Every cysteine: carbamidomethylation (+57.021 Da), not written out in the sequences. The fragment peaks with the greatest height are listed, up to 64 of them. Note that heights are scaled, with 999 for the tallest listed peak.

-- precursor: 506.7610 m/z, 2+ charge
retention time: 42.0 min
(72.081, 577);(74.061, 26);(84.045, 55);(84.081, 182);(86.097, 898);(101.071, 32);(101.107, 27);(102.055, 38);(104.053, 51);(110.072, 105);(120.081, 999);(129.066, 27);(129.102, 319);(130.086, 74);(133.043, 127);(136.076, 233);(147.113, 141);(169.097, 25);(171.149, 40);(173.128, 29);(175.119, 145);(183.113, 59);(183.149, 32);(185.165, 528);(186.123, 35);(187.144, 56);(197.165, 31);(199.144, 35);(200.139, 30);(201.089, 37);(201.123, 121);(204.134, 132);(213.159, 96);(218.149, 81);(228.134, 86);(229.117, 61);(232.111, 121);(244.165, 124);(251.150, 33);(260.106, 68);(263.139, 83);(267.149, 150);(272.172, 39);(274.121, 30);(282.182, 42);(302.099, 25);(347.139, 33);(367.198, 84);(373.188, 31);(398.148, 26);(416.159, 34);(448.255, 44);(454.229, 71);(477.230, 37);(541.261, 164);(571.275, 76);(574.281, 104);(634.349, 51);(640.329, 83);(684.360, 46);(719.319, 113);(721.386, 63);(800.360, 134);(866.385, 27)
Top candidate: VICVSSYGK - 0.99
Mods: only the fixed ones | Theoretical neutral mass: 1011.5059 Da | Intensity explained: 56% | Backbone bonds with an ion: 7 of 8 | Order not fixed by the main ion series: V1-I2
Ion assignments: {"Imm-L/I": 86.10, "Imm-V": 72.08, "a2": 185.17, "y1-H2O": 129.10, "Imm-Y": 136.08, "Imm-K-NH3": 84.08, "y5": 541.26, "y1": 147.11, "y7": 800.36, "y2": 204.13, "Imm-C(cam)": 133.04, "int. CV-CO": 232.11, "b2": 213.16, "y3": 367.20, "y6": 640.33, "y1-NH3": 130.09, "y4": 454.23, "int. CV": 260.11, "y2-H2O": 186.12, "int. CVS": 347.14, "b3": 373.19, "int. IC": 274.12, "Imm-K": 101.11}

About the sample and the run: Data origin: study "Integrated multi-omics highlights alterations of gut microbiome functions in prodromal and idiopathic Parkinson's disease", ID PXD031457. Multi-omics study (metagenomics, metatranscriptomics, metabolomics and metaproteomics) of fecal microbiomes from people with Parkinson's disease, people with idiopathic REM sleep behaviour disorder (a prodrome of Parkinson's disease) and healthy controls. These runs are label-free metaproteomics of stool samples, aimed at functional differences of the gut microbiome between the groups. The peptides result from digestion with trypsin. Tandem mass spectra were obtained on Q Exactive HF.